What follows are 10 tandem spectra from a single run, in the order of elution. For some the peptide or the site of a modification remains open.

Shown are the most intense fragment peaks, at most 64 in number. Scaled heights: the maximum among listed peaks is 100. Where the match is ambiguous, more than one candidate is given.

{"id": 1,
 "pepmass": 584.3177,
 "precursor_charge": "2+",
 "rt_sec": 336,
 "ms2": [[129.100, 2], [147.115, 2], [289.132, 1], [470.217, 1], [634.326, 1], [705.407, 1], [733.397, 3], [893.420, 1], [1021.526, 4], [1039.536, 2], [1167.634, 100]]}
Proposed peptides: {"RYSNLVC[+57.0215]KK": "high"}
Peak identities: 147.115 y1 +K, 634.326 b5, 733.397 b6 +V, 893.420 b7 +C[+57.0215], 1021.526 b8 +K, 705.407 a6, 1167.634 precursor

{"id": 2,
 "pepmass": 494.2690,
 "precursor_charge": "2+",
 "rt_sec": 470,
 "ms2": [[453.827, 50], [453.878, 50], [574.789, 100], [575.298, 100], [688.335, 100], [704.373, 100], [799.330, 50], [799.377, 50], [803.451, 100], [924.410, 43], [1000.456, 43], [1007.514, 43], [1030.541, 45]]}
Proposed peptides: none found

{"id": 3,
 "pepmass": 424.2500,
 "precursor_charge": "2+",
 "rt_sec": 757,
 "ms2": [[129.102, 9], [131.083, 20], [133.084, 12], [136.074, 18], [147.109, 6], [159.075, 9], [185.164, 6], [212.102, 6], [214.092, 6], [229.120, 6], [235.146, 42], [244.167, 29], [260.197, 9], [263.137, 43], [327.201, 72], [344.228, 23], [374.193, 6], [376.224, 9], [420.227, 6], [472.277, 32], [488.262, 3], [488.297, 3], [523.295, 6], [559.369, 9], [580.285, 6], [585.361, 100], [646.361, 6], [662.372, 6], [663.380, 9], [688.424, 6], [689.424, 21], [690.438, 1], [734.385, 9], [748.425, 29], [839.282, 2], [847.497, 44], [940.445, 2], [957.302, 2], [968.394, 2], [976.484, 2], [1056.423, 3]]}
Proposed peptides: {"VYIVEPK": "low"}
Peak identities: 244.167 y2 +PK, 472.277 y4 +VE, 585.361 y5 +I, 748.425 y6 +Y, 263.137 b2 +VY, 376.224 b3 +I, 129.102 y1-H2O, 235.146 a2, 847.497 precursor, 229.120 internal-VE, 136.074 immonium Y

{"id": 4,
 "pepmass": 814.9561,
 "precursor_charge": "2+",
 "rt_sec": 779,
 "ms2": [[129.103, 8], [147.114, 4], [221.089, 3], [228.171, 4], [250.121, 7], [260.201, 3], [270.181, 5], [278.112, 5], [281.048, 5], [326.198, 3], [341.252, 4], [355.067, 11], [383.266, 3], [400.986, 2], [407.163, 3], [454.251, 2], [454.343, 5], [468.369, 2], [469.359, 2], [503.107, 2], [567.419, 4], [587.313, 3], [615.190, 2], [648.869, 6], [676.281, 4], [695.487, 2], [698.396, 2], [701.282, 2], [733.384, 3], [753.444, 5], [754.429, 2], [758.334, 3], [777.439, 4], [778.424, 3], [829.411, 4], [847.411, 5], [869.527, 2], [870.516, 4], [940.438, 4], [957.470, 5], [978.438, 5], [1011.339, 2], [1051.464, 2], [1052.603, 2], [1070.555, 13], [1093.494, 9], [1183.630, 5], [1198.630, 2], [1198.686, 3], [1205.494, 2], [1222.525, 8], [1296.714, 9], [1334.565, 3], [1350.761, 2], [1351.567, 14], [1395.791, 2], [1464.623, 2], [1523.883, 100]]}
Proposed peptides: no confident match

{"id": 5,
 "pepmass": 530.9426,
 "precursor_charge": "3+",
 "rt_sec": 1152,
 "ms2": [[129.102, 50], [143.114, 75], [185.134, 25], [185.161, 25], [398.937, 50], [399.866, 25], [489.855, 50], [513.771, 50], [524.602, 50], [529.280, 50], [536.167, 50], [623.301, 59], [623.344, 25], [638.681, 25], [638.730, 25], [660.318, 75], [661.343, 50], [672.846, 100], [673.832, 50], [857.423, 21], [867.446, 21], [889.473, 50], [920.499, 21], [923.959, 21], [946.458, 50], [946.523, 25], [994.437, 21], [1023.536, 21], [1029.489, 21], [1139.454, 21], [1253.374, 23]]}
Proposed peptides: no confident match

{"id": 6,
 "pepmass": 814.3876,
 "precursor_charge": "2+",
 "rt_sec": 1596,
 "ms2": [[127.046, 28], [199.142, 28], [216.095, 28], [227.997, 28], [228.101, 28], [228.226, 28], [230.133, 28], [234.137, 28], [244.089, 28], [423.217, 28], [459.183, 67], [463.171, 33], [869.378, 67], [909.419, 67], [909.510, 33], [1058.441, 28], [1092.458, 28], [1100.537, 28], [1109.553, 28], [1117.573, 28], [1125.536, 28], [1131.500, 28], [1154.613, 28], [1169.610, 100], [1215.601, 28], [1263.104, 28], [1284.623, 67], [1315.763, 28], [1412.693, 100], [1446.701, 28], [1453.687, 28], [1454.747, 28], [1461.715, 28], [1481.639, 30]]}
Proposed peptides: {"SQQDFIDAYSNALR": "low"}
Peak identities: 1169.610 y10, 1284.623 y11 +D, 1412.693 y12 +Q, 216.095 b2 +SQ, 459.183 b4 +QD, 1453.687 b13

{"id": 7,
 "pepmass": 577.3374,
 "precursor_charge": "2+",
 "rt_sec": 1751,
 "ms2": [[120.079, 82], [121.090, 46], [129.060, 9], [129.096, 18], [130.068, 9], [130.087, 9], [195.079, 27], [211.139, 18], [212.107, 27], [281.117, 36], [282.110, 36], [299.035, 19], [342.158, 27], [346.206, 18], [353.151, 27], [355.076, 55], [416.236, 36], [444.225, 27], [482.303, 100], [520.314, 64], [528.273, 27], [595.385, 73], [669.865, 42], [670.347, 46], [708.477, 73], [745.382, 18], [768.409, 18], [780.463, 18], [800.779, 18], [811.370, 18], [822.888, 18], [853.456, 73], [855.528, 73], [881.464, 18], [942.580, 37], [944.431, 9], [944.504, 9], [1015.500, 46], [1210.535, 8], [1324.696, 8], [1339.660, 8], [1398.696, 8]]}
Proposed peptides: {"NPSFILPLPR": "high"}
Peak identities: 482.303 y4, 595.385 y5 +L, 708.477 y6 +I, 855.528 y7 +F, 942.580 y8 +S, 520.314 y9²⁺ +P, 212.107 b2 +NP, 195.079 b2-NH3, 281.117 b3-H2O, 282.110 b3-NH3, 120.079 immonium F

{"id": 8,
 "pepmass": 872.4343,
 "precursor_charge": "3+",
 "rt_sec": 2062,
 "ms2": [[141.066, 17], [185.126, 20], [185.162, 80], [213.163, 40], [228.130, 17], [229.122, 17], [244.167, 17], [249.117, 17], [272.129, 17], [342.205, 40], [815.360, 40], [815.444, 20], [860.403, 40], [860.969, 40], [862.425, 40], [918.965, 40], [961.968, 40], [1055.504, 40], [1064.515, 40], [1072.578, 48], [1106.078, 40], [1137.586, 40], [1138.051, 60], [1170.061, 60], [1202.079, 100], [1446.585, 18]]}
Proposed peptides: {"LVEFGFSDEMIKM[+15.9949]PIQSLSGGWK": "very low", "LVEFGFSDEM[+15.9949]IKMPIQSLSGGWK": "very low"}
The site of the modification is ambiguous.
Peak identities (first sequence): 862.425 y8, 1072.578 y10 +PI, 961.968 y17²⁺, 1202.079 y21²⁺, 213.163 b2 +LV, 342.205 b3 +E, 1055.504 y19-NH3²⁺, 185.162 a2

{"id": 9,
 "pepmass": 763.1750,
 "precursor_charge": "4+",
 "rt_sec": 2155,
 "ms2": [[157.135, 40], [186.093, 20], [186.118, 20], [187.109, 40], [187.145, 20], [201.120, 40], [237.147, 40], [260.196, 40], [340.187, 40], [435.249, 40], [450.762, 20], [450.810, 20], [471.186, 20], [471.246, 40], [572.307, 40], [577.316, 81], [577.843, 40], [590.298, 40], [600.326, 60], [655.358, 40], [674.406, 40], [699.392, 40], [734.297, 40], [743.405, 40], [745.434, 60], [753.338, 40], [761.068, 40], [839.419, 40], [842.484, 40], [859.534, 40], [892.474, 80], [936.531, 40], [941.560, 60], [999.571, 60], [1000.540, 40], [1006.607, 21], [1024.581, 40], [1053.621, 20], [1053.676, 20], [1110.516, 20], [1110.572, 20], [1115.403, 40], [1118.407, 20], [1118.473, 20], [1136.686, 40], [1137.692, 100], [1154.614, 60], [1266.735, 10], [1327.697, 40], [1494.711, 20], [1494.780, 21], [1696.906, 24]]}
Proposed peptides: {"LKGSDVVIGALTISGLAQTDDHIAAIETLK": "low"}
Peak identities: 260.196 y2 +LK, 674.406 y6, 745.434 y7 +A, 600.326 b6, 699.392 b7 +V, 435.249 b9²⁺ +IG, 1053.621 b11 +AL, 577.843 b12²⁺ +T, 1110.572 y22-H2O²⁺, 1136.686 b12-H2O

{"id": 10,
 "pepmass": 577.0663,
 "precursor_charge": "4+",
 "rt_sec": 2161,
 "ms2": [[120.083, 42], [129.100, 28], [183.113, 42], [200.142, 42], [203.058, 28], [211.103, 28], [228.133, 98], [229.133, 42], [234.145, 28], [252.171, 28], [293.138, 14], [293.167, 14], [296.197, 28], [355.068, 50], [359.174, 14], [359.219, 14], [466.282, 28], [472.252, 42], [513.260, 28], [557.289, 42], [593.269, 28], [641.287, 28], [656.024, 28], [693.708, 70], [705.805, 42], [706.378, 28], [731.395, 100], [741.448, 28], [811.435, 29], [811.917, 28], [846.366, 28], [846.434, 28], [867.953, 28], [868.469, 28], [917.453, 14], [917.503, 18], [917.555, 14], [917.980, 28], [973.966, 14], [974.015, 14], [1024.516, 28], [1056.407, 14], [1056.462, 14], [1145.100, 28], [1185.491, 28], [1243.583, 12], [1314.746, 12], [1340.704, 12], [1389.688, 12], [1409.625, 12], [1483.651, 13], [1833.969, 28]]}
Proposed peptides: {"LNIMVIKDIERDEIEFLSK": "moderate"}
Peak identities: 234.145 y2 +SK, 811.435 y13²⁺, 867.953 y14²⁺ +I, 1833.969 y15 +V, 917.503 y15²⁺, 731.395 y18³⁺ +NIM, 228.133 b2 +LN, 472.252 b4 +IM, 129.100 y1-H2O, 974.015 y16-H2O²⁺, 200.142 a2, 359.174 internal-NIM, 120.083 immonium F

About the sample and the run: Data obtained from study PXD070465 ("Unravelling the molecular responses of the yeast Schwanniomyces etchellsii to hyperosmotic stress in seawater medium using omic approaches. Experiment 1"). Cells lysed, protein cleaned on 1D SDS-PAGE gel, trypsin digestion; nanoLC C18, 45 min gradient, TripleTOF 6600plus in SWATH mode, spectral library from gel slices. Recorded for this sample: organism: Schwanniomyces etchellsii; strain: CECT 11406; material: yeast cells. The protein sample was treated with trypsin for digestion. Mass spectrometer: TripleTOF 6600+.